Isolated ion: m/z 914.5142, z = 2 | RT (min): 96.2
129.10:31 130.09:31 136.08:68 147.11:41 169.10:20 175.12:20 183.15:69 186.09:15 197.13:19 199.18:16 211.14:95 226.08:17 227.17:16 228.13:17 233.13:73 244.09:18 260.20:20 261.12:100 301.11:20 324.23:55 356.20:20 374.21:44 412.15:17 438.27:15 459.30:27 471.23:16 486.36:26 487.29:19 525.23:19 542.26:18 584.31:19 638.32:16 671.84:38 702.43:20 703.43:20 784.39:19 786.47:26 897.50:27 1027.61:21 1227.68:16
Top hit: YPLLNAEIQGNELLIK - secure
Theoretical neutral mass: 1827.0142 Da
Backbone bonds with an ion: 9 of 15
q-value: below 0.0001
Source protein: Dihydrolipoyllysine-residue succinyltransferase component of 2-oxoglutarate dehydrogenase complex (sucB, A0A0B6AH74)
Organism: Priestia megaterium
Peaks accounted for:
  129.10 y1-18
  130.09 y1-17
  136.08 imm(Y)
  147.11 y1
  183.15 internal PL-28
  186.09 internal NA
  199.18 internal LL-28
  211.14 internal PL
  226.08 internal NE-18
  227.17 internal LL
  228.13 internal LN
  233.13 a2
  244.09 internal NE
  260.20 y2
  261.12 b2
  301.11 internal GNE
  324.23 internal PLL
  356.20 b3-18
  374.21 b3
  438.27 internal PLLN
  459.30 a4
  486.36 y4
  487.29 b4
  584.31 b5-17
  784.39 b7-17
  786.47 y7
  897.50 y8-17
  1027.61 y9
  1227.68 y11

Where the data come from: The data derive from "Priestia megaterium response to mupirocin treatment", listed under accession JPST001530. Origin (species): Priestia megaterium NBRC 15308 = ATCC 14581. The sample: strain: NBRC 15308 (ATCC 14581). The digest was prepared with trypsin. The mass spectrometer was Q Exactive.